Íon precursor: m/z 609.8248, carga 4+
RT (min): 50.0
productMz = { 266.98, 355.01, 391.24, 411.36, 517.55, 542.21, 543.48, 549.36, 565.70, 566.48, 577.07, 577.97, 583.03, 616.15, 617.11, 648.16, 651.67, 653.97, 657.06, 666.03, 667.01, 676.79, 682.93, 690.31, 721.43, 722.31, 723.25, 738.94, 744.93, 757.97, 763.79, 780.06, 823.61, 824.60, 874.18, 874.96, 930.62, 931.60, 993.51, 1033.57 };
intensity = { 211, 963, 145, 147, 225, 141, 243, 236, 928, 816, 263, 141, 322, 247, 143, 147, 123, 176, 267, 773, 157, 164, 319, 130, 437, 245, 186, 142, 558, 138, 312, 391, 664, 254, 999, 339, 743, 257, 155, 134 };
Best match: FGADSVLTSDLVTPPEKHPLAGGK
How sure: 99%
Mods: none
Chemical formula: C109H174N28O35
Cleavages seen: 13 of 23
Organism: Trypanosoma cruzi
Precursor neutral mass: 2435.270 Da
Explained peaks: 874.18 [y17++], 666.03 [y13++], 930.62 [y18++], 823.61 [y16++], 744.93 [y22+++], 721.43 [y21+++], 780.06 [y15++], 583.03 [y17+++], 682.93 [y20+++], 763.79 [y23+++], 657.06 [y13-H2O++], 577.07 [b6 or y17-H2O+++], 616.15 [y12++], 549.36 [y16+++ or a6], 517.55 [y10++], 653.97 [b13++ or y19+++], 993.51 [b10], 411.36 [y12+++], 391.24 [b4], 542.21 [y6], 1033.57 [y10], 690.31 [b7]

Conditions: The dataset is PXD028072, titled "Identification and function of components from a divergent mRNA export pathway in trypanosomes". Sample from Trypanosoma cruzi Dm28c. Experimental condition: strain: Dm28c; genotype: wild type. The peptides result from digestion with trypsin. Which instrument? LTQ Orbitrap XL ETD. Expect fragment mass errors of up to 0.5 m/z.